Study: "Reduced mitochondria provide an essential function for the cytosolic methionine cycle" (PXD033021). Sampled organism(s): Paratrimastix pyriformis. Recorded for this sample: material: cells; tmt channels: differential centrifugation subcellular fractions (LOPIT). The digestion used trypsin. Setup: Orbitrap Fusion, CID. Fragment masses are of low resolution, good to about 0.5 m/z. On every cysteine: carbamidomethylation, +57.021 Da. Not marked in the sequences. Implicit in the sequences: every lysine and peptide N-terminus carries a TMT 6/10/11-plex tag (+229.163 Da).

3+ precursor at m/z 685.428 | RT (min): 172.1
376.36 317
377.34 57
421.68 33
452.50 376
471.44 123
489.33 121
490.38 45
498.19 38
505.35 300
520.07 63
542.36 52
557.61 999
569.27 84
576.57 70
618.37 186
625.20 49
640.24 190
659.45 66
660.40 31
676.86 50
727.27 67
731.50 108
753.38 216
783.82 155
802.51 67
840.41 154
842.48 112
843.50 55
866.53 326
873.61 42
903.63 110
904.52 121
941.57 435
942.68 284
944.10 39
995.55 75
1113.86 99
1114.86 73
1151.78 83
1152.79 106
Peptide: IAEELGVPLPFGLLK
Posterior probability: 0.90
Modified residues: only the fixed ones
Elemental formula: C93[13C]8H166N18[15N]2O24
Calculated monoisotopic mass: 2053.2593 Da
Intensity explained: 65%
Cleavages seen: 8 of 14
Protein match: C2HC/C3H-type domain-containing protein (PAPYR_6967, A0ABQ8UDZ6)
Location: 639-653
Organism: Paratrimastix pyriformis
Order not shown by the fragments: I1-G6, G12-L13
Fragment annotation:
m/z 376.36: y1
m/z 377.34: y1 iso1
m/z 452.50: y6²⁺
m/z 471.44: b7²⁺ or y2-H2O
m/z 489.33: y2
m/z 490.38: y2 iso1
m/z 520.07: b8²⁺
m/z 557.61: y8²⁺
m/z 576.57: b9²⁺
m/z 625.20: b10²⁺
m/z 659.45: y4
m/z 660.40: y4 iso1
m/z 783.82: b13²⁺
m/z 840.41: b14²⁺
m/z 842.48: b6
m/z 843.50: b6 iso1
m/z 903.63: y6
m/z 941.57: b7
m/z 942.68: b7 iso1
m/z 1113.86: y8
m/z 1114.86: y8 iso1
m/z 1151.78: b9